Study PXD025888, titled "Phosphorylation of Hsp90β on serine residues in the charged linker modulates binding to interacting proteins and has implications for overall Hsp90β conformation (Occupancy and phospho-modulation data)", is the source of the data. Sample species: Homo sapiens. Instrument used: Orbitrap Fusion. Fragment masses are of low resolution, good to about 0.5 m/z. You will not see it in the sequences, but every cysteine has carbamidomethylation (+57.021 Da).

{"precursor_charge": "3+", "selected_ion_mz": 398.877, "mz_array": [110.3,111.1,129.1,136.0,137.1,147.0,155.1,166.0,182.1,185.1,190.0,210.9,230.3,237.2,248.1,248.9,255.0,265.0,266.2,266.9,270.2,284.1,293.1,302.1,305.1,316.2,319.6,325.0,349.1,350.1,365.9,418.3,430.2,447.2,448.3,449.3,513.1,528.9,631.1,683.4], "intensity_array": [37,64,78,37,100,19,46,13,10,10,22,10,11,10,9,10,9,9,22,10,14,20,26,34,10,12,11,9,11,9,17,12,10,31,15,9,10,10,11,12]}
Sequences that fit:
  K[Label:13C(6)15N(2)]VM[Oxidation]EHVYEK[Label:13C(6)15N(2)]	high
Molecular formula: C40[13C]12H83N9[15N]4O16S
Monoisotopic mass: 1193.6085 Da
Explained intensity: 36%
From protein: WD repeat-containing protein 48 (WDR48, Q8TAF3)
Protein positions: 595-603
Taxon: Homo sapiens
Measured neutral mass: 1193.609 Da
Order not shown by the fragments: K1-E4
Fragment assignments: y1-H2O = 137.1, y1 = 155.1, Imm-Y = 136.0, Imm-H = 110.3, y3 = 447.2, y2 = 284.1, y5 = 683.4, y3-NH3 = 430.2, b5^2 = 325.0